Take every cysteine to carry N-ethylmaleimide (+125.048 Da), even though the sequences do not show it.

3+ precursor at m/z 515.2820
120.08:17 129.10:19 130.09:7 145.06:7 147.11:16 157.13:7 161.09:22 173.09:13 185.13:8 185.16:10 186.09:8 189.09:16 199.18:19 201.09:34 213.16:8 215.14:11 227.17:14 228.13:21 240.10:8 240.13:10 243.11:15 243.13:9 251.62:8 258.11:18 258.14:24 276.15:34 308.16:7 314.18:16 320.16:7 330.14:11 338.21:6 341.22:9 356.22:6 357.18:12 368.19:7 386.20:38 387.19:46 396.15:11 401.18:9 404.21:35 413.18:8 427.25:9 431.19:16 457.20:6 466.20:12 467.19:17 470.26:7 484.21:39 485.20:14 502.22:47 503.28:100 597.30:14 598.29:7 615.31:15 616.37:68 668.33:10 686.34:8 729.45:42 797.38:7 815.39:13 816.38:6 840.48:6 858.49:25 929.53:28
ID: TSGGQALAELIVQEK
Confidence: 99%
Cleavages seen: 11 of 14 | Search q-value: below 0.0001 | Source protein: Myosin-binding protein C, cardiac-type (Mybpc3, P56741) | Location: 529-543 | Neutral mass: 1542.824 Da
Fragment annotation: 503.28: y4 | 616.37: y5 | 502.22: b6 | 387.19: y3-NH3 | 729.45: y6 | 484.21: b6-H2O | 386.20: y3-H2O | 404.21: y3 | 276.15: y2 | 201.09: internal AE | 929.53: y8 | 858.49: y7 | 258.14: y2-H2O | 161.09: a2 | 228.13: internal VQ | 199.18: internal LI-CO | 129.10: y1-H2O | 258.11: internal QE | 431.19: b5 | 147.11: y1 | 189.09: b2 | 243.11: internal GGQ | 615.31: b7 | 227.17: internal LI | 597.30: b7-H2O | 485.20: b6-NH3 | 173.09: internal AE-CO | 815.39: b9 | 357.18: internal VQE | 330.14: internal SGGQ | 215.14: internal EL-CO | 185.16: internal IV-CO | 668.33: b8-H2O | 341.22: internal IVQ | 243.13: internal EL | 186.09: internal GQ | 240.10: internal QE-H2O | 413.18: b5-H2O | 686.34: b8 | 213.16: internal IV | 185.13: internal AL | 470.26: internal IVQE | 130.09: y1-NH3 | 598.29: b7-NH3 | 797.38: b9-H2O | 157.13: internal AL-CO | 145.06: internal SG | 338.21: internal ELI-H2O | 840.48: y7-H2O | 356.22: internal ELI

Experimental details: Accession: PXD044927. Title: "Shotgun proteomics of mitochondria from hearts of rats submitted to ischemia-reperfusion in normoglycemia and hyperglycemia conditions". The sample is from Rattus norvegicus. Study of how hyperglycemia affects heart sensitivity to ischemia-reperfusion. Isolated rat hearts were perfused ex vivo with normoglycemic or hyperglycemic Krebs-Henseleit buffer and submitted to ischemia-reperfusion, and cardiac mitochondria were analysed by label-free shotgun proteomics. Conditions of this sample: material: cardiac mitochondria; treatment: ex vivo ischemia-reperfusion; medium: hyperglycemic Krebs-Henseleit buffer. Peptides were generated by digestion with trypsin. The peptides were measured on Q Exactive HF.